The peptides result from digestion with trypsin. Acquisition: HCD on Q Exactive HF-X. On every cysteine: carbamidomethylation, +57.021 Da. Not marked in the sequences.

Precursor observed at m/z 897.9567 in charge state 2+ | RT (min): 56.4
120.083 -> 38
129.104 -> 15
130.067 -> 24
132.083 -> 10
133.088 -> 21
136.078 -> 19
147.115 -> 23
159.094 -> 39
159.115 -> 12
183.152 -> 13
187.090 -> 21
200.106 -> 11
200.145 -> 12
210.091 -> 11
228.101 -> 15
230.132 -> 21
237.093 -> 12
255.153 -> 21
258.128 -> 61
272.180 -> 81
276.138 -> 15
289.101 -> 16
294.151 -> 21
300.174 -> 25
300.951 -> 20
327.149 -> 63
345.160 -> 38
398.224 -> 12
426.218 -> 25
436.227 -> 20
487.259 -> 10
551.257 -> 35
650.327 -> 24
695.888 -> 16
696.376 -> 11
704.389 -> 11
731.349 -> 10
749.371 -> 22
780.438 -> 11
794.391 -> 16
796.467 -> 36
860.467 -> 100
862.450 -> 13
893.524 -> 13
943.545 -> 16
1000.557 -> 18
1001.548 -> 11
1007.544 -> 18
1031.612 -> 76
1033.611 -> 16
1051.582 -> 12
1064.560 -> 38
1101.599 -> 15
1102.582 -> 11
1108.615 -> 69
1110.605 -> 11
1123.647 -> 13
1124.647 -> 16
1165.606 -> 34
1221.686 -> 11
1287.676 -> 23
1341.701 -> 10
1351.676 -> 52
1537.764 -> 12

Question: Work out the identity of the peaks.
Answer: [(147.115, "y1 +K"), (294.151, "y2 +M[+15.9949]"), (436.227, "y4 +AA"), (551.257, "y5 +D"), (650.327, "y6 +V"), (860.467, "y8 +PI"), (1007.544, "y9 +F"), (1064.560, "y10 +G"), (1165.606, "y11 +T"), (1351.676, "y13 +GE"), (1537.764, "y15 +SV"), (258.128, "b2 +AW"), (345.160, "b3 +S"), (731.349, "b7"), (129.104, "y1-H2O"), (487.259, "y5-CH4SO"), (796.467, "y8-CH4SO"), (1000.557, "y10-CH4SO"), (1287.676, "y13-CH4SO"), (327.149, "b3-H2O"), (426.218, "b4-H2O"), (230.132, "a2"), (120.083, "F immonium"), (159.094, "W immonium")]

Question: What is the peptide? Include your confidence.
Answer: AWSVGETGFPIVDAAM[+15.9949]K (99%)

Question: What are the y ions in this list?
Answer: y1, y2, y4, y5, y6, y8, y9, y10, y11, y13 and y15.

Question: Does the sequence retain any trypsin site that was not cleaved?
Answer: No missed cleavages.